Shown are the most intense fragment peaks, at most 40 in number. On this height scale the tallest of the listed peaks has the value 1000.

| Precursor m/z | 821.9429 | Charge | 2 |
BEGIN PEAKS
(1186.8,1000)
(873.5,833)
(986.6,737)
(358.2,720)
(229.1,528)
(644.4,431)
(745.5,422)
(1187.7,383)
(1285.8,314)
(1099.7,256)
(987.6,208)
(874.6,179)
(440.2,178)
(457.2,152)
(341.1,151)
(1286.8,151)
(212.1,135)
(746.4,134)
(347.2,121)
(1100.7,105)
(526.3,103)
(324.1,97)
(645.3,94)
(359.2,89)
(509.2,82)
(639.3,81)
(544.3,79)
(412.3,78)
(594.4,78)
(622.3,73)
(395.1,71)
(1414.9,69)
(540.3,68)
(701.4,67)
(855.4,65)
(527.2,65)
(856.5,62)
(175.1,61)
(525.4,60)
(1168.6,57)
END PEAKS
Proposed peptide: NNEVSLLQTPTVATR
Confidence: secure, 99%
PTMs: none; Formula: C69H119N21O25; Theoretical neutral mass: 1641.8686 Da; Mass error: +1.6 ppm; Explained intensity: 91%; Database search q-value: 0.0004; Organism: Ruminiclostridium cellulolyticum; Observed mass: 1641.871 Da; Order taken from the database: P10-V12, A13-T14
Fragment ions:
BEGIN PEAKS
(1186.8,1000) [y11+]
(873.5,833) [y8+]
(986.6,737) [y9+]
(358.2,720) [b3+]
(229.1,528) [b2+]
(644.4,431) [y6+]
(745.5,422) [y7+]
(1187.7,383) [y11+ M+1]
(1285.8,314) [y12+]
(1099.7,256) [y10+]
(987.6,208) [y9+ M+1]
(874.6,179) [y8+ M+1]
(440.2,178) [b4-NH3+]
(457.2,152) [b4+]
(341.1,151) [b3-NH3+]
(1286.8,151) [y12+ M+1]
(212.1,135) [b2-NH3+]
(746.4,134) [y7+ M+1]
(347.2,121) [y3+]
(1100.7,105) [y10+ M+1]
(526.3,103) [b5-H2O+]
(324.1,97) [?]
(645.3,94) [y6+ M+1]
(359.2,89) [b3+ M+1]
(509.2,82) [?]
(639.3,81) [b6-H2O+]
(544.3,79) [b5+]
(412.3,78) [?]
(594.4,78) [?]
(622.3,73) [?]
(395.1,71) [?]
(1414.9,69) [y13+]
(540.3,68) [?]
(701.4,67) [?]
(855.4,65) [y8-H2O+]
(527.2,65) [?]
(856.5,62) [?]
(175.1,61) [y1+]
(525.4,60) [?]
(1168.6,57) [y11-H2O+]
END PEAKS

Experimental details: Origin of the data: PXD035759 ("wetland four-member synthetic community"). Sample details: organism: Ruminiclostridium cellulolyticum + Desulfovibrio vulgaris + Methanospirillum hungatei + Methanosaeta concilii; strain: H10 + Hildenborough + JF-1 + GP6; material: cells (quad-culture cell pellet); medium: modified VM medium with 10 g/L cellulose. Proteins were proteolysed with trypsin. Instrument: LTQ Orbitrap Elite (fragmentation by HCD). Fragment masses are of low resolution, good to about 0.5 m/z.